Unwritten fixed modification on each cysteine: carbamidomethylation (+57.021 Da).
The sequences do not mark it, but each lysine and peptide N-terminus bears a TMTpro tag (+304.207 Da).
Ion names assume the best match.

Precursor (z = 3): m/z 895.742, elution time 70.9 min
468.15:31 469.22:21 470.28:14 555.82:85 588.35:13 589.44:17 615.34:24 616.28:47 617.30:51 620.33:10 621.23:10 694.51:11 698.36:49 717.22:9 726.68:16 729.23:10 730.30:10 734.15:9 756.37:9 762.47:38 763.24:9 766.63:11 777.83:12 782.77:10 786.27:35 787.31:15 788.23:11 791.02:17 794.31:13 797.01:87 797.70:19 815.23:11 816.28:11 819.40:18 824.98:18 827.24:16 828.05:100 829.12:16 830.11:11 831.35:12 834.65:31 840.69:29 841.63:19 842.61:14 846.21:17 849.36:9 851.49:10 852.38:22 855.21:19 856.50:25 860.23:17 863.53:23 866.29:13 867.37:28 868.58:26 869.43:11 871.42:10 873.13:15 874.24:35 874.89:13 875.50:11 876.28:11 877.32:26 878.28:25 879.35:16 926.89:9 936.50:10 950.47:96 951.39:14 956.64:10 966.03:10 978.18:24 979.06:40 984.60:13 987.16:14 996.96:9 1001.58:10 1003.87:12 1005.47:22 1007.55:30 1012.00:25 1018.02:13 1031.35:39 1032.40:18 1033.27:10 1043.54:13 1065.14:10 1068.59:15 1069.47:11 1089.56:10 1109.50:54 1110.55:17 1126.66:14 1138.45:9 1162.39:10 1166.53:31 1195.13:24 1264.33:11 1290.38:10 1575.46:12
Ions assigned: 468.15: y(5)+; 615.34: y(6)+; 729.23: y(8)+; 786.27: y(9)+; 1031.35: y(12)+; 1162.39: y(13)+; 1290.38: y(15)+; 1575.46: y(18)+; 1126.66: y(21)++; 555.82: b(4)++; 698.36: b(7)++; 762.47: b(9)++; 828.05: b(10)++; 856.50: b(11)++; 950.47: b(13)++; 979.06: b(14)++; 1007.55: b(15)++; 1109.50: b(17)++; 1166.53: b(19)++; 1195.13: b(20)++; 787.31: y(9)+ isotope; 1032.40: y(12)+ isotope
Sequence: EEKDPGMGAMGGMGGGM[Oxidation]GGGMF
Confidence in the match: 0.99
Cleavages seen: 13 of 21
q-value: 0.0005
Source protein: 60 kDa heat shock protein, mitochondrial (HSPD1, P10809)
Residues: 552-573
Neutral mass: 2684.204 Da
Residues whose order the peaks leave open: E2-D4, P5-M7, G8-A9, G12-M13, M21-F22

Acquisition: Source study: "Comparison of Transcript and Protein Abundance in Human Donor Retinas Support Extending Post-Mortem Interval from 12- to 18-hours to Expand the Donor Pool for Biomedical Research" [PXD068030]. Sample species: Homo sapiens. The sample: material: retina (macular punch inferior to fovea); mixed in multiplex: post-mortem interval 12 h and 18 h, 7 donors; fraction: high pH fraction 25% acetonitrile. Cleaved with trypsin. The peptide ions were fragmented by CID; the mass spectrometer was Orbitrap Eclipse. Fragment masses are of low resolution, good to about 0.5 m/z.